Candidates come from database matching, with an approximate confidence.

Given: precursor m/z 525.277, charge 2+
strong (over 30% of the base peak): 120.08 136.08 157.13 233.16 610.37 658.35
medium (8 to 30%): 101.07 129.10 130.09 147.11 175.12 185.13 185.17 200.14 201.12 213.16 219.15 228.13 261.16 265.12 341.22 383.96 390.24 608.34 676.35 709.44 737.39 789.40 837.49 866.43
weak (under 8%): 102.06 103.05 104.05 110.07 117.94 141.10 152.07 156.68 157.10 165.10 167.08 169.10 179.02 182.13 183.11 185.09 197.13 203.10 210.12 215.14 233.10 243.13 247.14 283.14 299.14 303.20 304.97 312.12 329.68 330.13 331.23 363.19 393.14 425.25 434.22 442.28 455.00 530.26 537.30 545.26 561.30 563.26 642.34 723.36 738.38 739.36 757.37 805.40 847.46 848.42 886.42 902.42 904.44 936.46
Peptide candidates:
#1 FLGDPKMNK - 45%
#2 IFMPSTTPR - 20%
The fragments do not clearly separate these candidates.
Labelled peaks (best match): 120.08 immonium F; 658.35 b6; 233.16 a2; 261.16 b2; 147.11 y1; 789.40 b7; 129.10 y1-H2O; 130.09 y1-NH3; 104.05 immonium M; 329.68 b6 2+; 530.26 b5

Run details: The sample material stems from Bacillus subtilis subsp. subtilis str. 168. Sample details: strain: 168. Peptides were produced with trypsin as the protease. Instrument = Q Exactive.